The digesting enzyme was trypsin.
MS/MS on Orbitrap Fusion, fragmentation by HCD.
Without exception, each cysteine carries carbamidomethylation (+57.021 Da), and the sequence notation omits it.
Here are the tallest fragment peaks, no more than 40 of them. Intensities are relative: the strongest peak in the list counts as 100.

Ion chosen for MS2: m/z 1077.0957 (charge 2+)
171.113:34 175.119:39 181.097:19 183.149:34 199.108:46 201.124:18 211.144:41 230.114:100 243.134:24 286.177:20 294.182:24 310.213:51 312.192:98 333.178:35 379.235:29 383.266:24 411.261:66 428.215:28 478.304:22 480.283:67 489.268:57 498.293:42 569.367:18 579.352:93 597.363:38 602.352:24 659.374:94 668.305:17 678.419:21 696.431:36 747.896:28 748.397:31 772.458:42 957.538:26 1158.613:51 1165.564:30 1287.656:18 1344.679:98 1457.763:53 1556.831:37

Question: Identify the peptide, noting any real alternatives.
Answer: TPIVSVVIGEGGSGGALGLGVADK
Probability: 99%
Competing matches: none

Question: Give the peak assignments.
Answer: 171.11 is a2 | 181.10 is b2-H2O | 183.15 is internal PI-CO | 199.11 is b2 | 211.14 is internal PI | 286.18 is internal VSV | 294.18 is b3-H2O | 310.21 is internal PIV | 312.19 is b3 | 333.18 is y3 | 383.27 is a4 | 411.26 is b4 | 480.28 is b5-H2O | 489.27 is y5 | 498.29 is b5 | 569.37 is a6 | 579.35 is b6-H2O | 597.36 is b6 | 602.35 is y6 | 659.37 is y7 | 678.42 is b7-H2O | 696.43 is b7 | 772.46 is y8 | 957.54 is y11 | 1158.61 is y14 | 1287.66 is y15 | 1344.68 is y16 | 1457.76 is y17 | 1556.83 is y18

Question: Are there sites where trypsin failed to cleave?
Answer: No, none.